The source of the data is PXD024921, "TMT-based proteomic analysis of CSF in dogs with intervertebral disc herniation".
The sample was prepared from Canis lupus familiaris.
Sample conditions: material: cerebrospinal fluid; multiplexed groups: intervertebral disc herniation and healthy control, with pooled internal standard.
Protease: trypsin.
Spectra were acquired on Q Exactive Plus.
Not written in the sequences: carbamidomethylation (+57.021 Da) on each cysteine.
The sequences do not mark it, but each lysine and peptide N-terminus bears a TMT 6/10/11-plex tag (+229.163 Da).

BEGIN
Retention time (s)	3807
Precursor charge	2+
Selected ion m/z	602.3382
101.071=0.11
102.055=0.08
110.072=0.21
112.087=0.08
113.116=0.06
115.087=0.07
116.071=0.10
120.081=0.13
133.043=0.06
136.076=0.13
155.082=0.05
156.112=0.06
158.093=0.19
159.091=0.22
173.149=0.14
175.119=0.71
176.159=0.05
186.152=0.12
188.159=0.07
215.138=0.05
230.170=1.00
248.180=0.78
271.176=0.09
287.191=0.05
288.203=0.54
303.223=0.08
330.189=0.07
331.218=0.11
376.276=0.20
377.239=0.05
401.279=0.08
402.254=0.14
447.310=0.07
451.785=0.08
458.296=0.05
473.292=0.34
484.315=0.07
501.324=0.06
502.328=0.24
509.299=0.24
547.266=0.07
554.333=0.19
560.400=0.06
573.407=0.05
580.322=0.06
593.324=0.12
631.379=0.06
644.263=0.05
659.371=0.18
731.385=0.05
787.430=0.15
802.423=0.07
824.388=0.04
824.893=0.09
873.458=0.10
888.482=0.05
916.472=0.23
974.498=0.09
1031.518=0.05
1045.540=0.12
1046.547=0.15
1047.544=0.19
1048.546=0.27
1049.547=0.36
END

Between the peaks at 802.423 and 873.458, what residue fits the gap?
The spacing of 71.035 matches alanine (A), whose residue mass is 71.037.

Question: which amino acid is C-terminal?
Arginine (R)

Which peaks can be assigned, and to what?
175.119: y1 +R | 288.203: y2 +I | 731.385: y5 +WQE | 802.423: y6 +A | 873.458: y7 +A | 331.218: b1 +T | 402.254: b2 +A | 473.292: b3 +A | 659.371: b4 +W | 787.430: b5 +Q | 916.472: b6 +E | 158.093: y1-NH3 | 271.176: y2-NH3 | 303.223: a1 | 631.379: a4 | 888.482: a6 | 101.071: immonium Q | 102.055: immonium E | 112.087: immonium R-NH3 | 159.091: immonium W | 230.170: intact tag

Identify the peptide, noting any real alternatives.
- TAAWQEIR (confidence 0.99)

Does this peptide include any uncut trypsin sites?
There are none.

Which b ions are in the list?
b1, b2, b3, b4, b5 and b6.

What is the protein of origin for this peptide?
Complement C2 (C2, A0A8I3NQQ5), residues 396 to 403.